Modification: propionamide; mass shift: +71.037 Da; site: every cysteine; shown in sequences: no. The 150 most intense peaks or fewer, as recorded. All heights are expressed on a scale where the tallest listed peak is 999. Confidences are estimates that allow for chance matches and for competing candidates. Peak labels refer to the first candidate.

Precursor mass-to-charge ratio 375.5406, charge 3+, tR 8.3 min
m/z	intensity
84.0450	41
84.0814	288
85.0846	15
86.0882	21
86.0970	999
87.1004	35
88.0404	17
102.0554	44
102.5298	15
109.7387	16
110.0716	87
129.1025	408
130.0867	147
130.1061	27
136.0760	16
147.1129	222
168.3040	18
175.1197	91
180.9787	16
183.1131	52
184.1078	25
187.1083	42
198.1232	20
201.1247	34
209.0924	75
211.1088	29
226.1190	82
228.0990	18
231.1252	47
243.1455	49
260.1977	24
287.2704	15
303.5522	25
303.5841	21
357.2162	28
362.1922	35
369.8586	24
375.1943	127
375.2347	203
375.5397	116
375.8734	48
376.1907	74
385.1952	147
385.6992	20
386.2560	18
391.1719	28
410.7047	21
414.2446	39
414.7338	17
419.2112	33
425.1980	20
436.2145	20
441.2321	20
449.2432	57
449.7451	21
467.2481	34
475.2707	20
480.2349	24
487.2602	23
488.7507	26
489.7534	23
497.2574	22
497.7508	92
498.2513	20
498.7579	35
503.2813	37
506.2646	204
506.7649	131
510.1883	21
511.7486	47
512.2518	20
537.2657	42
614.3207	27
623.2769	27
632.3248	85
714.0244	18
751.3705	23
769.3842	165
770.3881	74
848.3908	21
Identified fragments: 147.1129 y1 +K, 260.1977 y2 +L, 503.2813 y4 +EN, 632.3248 y5 +E, 769.3842 y6 +H, 385.1952 y6++, 449.2432 y7++ +K, 506.2646 y8++ +N, 751.3705 b6, 129.1025 y1-H2O, 130.0867 y1-NH3, 357.2162 y3-NH3, 614.3207 y5-H2O, 497.2574 y8-H2O++, 497.7508 y8-NH3++, 211.1088 b2-NH3, 848.3908 b7-NH3, 375.5397 prec+++, 243.1455 int(NK), 84.0450 E-H2O immonium, 84.0814 K-NH3 immonium, 86.0970 L/I immonium, 102.0554 E immonium, 110.0716 H immonium, 85.0846 K-NH3 immonium isotope, 87.1004 L/I immonium isotope, 130.1061 y1-H2O isotope, 375.8734 prec+++ isotope, 385.6992 y6++ isotope, 449.7451 y7++ isotope, 498.2513 y8-NH3++ isotope, 506.7649 y8++ isotope, 770.3881 y6 isotope
Likeliest peptide: LNKHEENLK
Chance of being right: 99%
Lower-ranked matches: none found
Mods: none
Chemical formula: C48H81N15O16
Precursor error: +1.2 ppm
Matched intensity: 69%
Bonds covered: 8 of 8
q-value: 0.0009
Observed mass: 1123.600 Da

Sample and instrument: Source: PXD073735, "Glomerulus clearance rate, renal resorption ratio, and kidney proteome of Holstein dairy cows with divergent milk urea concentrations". The specimen is from Bos taurus. Conditions of this sample: strain: German Holstein; material: kidney cortex and medulla; medium: total mixed ration, 15% crude protein. The digesting enzyme was trypsin. Spectra from Q Exactive HF.